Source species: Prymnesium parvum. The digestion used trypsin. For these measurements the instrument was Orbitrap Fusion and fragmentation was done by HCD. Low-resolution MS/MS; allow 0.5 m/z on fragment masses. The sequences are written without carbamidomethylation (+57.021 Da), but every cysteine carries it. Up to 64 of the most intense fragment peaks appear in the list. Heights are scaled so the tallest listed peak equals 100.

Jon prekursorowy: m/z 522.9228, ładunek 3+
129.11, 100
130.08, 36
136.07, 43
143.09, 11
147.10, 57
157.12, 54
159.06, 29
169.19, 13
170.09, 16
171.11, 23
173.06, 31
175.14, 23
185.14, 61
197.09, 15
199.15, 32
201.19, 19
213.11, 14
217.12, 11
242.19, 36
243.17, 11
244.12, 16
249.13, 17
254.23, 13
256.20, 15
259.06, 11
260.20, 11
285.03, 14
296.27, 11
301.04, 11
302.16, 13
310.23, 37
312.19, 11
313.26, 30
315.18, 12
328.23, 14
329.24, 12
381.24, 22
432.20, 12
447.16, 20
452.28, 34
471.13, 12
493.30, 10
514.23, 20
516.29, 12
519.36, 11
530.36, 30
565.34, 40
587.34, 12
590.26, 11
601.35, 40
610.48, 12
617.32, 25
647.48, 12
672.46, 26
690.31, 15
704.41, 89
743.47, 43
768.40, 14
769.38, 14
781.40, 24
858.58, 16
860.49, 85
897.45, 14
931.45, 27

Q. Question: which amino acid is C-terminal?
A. It is lysine (K).

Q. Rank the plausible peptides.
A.
* QAKEEAESEIAAYK (confidence 99%)

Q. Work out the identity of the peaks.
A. y1-H2O = 129.11; immonium Y = 136.07; y1 = 147.10; y2 = 310.23; b3 = 328.23; y3 = 381.24; y4 = 452.28; y5 = 565.34; b7-H2O = 768.40; y7 = 781.40

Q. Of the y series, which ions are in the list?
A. y1, y2, y3, y4, y5 and y7.

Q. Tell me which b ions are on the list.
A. b3.

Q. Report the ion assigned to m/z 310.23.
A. It is y2 at m/z 310.23: the last 2 residues (YK), charge 1+.

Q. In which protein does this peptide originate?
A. V-type proton ATPase subunit G (AB1Y20_000924, A0AB34K674), residues 59 to 72.